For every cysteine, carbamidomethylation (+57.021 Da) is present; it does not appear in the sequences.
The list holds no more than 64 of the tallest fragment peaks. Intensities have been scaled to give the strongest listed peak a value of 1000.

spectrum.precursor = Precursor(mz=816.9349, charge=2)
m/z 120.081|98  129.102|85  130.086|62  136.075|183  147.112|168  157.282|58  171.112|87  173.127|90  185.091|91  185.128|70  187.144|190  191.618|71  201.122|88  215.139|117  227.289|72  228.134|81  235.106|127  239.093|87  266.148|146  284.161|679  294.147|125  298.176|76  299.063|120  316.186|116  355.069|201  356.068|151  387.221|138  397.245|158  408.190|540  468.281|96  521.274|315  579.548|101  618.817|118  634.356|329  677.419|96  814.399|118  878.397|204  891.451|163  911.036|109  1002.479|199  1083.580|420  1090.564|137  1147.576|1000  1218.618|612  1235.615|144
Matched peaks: y1 (147.112), y2 (294.147), y3 (408.190), y4 (521.274), y5 (634.356), y7 (891.451), y9 (1090.564), y10 (1147.576), y11 (1218.618), b2 (201.122), y1-H2O (129.102), y1-NH3 (130.086), y8-NH3 (1002.479), y10-CH4SO (1083.580), b3-H2O (284.161), b4-H2O (397.245), b5-H2O (468.281), a2 (173.127), internal LA (185.128), internal TL-CO (187.144), internal TL (215.139), internal LN (228.134), internal TTL-H2O (298.176), internal TTL (316.186), internal TTLA (387.221)
Peptide call: VTTLAGAQQELLNM(+15.99)K, 99%
Molecular formula: C69H121N19O24S | Calculated monoisotopic mass: 1631.8553 Da | Share of listed intensity explained: 72% | Backbone bonds with an ion: 10 of 14 | Species: Homo sapiens | Residues the ladder does not order: V1-T2, T3-L4, A7-Q8, Q9-E10

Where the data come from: The sample is from Homo sapiens. Protease used: trypsin. Fragment ions were generated by HCD.